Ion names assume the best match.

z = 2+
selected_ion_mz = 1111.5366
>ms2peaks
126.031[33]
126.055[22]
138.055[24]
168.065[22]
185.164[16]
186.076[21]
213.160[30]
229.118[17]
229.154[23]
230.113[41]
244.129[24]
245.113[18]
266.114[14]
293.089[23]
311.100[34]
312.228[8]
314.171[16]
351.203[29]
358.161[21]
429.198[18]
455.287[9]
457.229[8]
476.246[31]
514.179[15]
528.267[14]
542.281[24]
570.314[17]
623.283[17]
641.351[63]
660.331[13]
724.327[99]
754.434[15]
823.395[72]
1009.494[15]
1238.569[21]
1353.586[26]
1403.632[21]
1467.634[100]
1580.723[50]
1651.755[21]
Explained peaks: 476.246 y4, 623.283 y5 +M[Oxidation], 724.327 y6 +T, 823.395 y7 +V, 1009.494 y9 +SV, 1238.569 y11 +DN, 1353.586 y12 +D, 1467.634 y13 +N, 1580.723 y14 +I, 1651.755 y15 +A, 213.160 b2 +LV, 312.228 b3 +V, 570.314 b5 +EE, 641.351 b6 +A, 754.434 b7 +I, 244.129 y2-NH3, 660.331 y6-CH4SO, 1403.632 y13-CH4SO, 185.164 a2, 229.118 int(VE), 314.171 int(EAI), 358.161 int(VEE), 429.198 int(VEEA), 457.229 int(VVEE)
Call: LVVEEAINDDNSVVTM[Oxidation]SQNK picked at isotope +1
Chance of being right: 0.99
Modified residues: oxidation on M16; Protein: vesicle-fusing ATPase (A0A913WZ50); Neutral mass: 2221.059 Da (M+1 peak)

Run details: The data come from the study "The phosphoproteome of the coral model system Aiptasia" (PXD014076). Source organism: Exaiptasia diaphana. The sample: material: whole anemones; extract: TiO2 phosphopeptide enrichment after high pH fractionation. The sample was digested using trypsin. Fragments with a clear isotope pattern were recalculated as singly charged ions.